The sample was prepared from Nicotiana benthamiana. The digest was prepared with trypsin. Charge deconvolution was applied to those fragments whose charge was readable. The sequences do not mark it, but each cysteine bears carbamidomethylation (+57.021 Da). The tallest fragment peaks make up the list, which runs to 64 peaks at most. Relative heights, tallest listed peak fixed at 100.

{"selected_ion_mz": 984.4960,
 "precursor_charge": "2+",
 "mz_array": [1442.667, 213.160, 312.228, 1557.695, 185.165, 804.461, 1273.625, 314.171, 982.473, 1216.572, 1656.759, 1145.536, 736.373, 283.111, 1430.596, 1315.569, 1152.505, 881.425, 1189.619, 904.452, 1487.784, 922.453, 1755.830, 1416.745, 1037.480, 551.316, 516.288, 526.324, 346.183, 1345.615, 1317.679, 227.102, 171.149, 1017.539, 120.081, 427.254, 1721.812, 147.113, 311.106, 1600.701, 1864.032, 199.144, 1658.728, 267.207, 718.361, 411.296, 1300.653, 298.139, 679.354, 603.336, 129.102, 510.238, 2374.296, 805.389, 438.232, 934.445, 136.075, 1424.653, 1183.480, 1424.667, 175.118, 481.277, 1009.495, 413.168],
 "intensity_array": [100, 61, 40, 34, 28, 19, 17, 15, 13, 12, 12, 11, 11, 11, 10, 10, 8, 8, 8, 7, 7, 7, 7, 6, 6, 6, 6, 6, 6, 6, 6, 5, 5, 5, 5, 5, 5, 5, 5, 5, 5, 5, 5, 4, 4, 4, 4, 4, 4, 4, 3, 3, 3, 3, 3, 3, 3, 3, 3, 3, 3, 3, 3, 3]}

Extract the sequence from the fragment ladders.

Neutral precursor mass: 1966.977 Da, from m/z 984.4960 at charge 2+.

The y-ion series, read from the C-terminus, with a start of 19.018 (water plus a proton):
y1 147.113: +128.095 = K
y ion 603.336: +456.223 = an unread stretch
y ion 718.361: +115.025 = D
y ion 881.425: +163.064 = Y
y ion 982.473: +101.048 = T
y ion 1145.536: +163.063 = Y
y ion 1216.572: +71.036 = A
y ion 1345.615: +129.043 = E
y ion 1442.667: +97.052 = P
y ion 1557.695: +115.028 = D
y ion 1656.759: +99.064 = V
y ion 1755.830: +99.071 = V
How far from the last y ion to MH+? 212.15 = maybe L/I + V; order not shown

b ions: N-terminus first, starting mass one proton (1.007):
b2 213.160: +212.153 = maybe L/I + V; order not shown
b3 312.228: +99.068 = V
b4 411.296: +99.068 = V
b5 526.324: +115.028 = D

Combined: (212.153 Da)VVDPEAYTYD(456.223 Da)K. These steps give only the mass of each gap.

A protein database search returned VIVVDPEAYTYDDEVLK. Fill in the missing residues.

VI weighs 212.152, for the gap of 212.153.
DEVL weighs 456.222, for the gap of 456.223.
Calculated mass 1966.978 Da; observed 1966.977 Da.

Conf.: 99%
Annotation: {"y1-H2O": 129.102, "Y immonium": 136.075, "y1": 147.113, "internal-VV-CO": 171.149, "a2": 185.165, "internal-VV": 199.144, "b2": 213.160, "internal-PE": 227.102, "internal-PEA": 298.139, "b3": 312.228, "internal-VVD": 314.171, "b4": 411.296, "internal-DPEA": 413.168, "internal-IVVD": 427.254, "b5": 526.324, "y5": 603.336, "y6": 718.361, "y7": 881.425, "y8": 982.473, "y9": 1145.536, "y10": 1216.572, "y11": 1345.615, "y12-H2O": 1424.653, "y12": 1442.667, "y13": 1557.695, "y14": 1656.759, "y15": 1755.830}